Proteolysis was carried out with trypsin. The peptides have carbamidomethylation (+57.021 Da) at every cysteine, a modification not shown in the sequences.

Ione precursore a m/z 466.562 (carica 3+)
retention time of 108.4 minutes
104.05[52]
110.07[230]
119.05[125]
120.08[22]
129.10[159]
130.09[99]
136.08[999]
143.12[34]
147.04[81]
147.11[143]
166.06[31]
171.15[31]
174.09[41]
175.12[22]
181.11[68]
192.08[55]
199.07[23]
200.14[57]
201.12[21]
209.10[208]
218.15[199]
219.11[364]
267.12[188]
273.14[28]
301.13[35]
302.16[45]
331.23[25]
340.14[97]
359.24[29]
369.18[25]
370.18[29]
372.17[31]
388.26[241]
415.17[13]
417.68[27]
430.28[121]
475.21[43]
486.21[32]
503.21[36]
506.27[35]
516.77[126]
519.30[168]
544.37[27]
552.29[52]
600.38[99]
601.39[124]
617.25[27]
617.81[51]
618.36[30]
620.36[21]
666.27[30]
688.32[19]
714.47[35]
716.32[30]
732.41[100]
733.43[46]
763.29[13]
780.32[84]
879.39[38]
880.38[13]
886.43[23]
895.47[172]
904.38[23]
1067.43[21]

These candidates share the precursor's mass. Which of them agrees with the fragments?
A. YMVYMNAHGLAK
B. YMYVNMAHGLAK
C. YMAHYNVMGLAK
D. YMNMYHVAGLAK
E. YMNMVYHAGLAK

(C)
Matched b and y ions stand at 7 for A, 7 for B, 16 for C, 7 for D and 7 for E.

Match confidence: 99%
Peak assignments:
  147.11 y1
  218.15 y2
  331.23 y3
  388.26 y4
  519.30 y5
  618.36 y6
  732.41 y7
  895.47 y8
  516.77 y9^2
  552.29 y10^2
  617.81 y11^2
  503.21 b4
  666.27 b5
  780.32 b6
  879.39 b7
  1067.43 b9
  129.10 y1-H2O
  130.09 y1-NH3
  200.14 y2-H2O
  201.12 y2-NH3
  763.29 b6-NH3
  267.12 a2
  475.21 a4
  181.11 internal-AH-CO
  209.10 internal-AH
  273.14 internal-HY-CO
  301.13 internal-HY
  302.16 internal-MGL
  340.14 internal-MAH
  372.17 internal-AHY
  415.17 internal-HYN
  486.21 internal-AHYN
  104.05 imm(M)
  110.07 imm(H)
  136.08 imm(Y)